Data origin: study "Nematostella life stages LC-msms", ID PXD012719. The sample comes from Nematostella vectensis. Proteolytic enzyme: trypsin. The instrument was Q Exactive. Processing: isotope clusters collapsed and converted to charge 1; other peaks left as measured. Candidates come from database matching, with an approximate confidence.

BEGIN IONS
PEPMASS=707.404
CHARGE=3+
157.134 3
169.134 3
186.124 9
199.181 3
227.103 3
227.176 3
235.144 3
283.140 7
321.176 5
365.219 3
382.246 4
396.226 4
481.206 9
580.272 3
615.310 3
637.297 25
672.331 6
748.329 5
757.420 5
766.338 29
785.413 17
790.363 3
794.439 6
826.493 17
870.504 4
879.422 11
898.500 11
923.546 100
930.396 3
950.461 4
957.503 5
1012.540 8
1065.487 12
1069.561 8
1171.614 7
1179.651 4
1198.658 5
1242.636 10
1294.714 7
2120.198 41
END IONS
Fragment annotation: {"365.219": "y6++", "826.493": "y7", "923.546": "y8", "615.310": "b5", "672.331": "b6", "785.413": "b7", "898.500": "b8", "1012.540": "b9", "1069.561": "b10", "1294.714": "b12", "1179.651": "b11-H2O", "757.420": "a7", "870.504": "a8", "2120.198": "p", "186.124": "int GK", "199.181": "int IL-CO", "227.176": "int IL"}
Leading candidate: RVETEGILNGKPPGVWLVR (prob. 0.99)
Calculated monoisotopic mass: 2119.1902 Da
Cleavages seen: 9 of 18
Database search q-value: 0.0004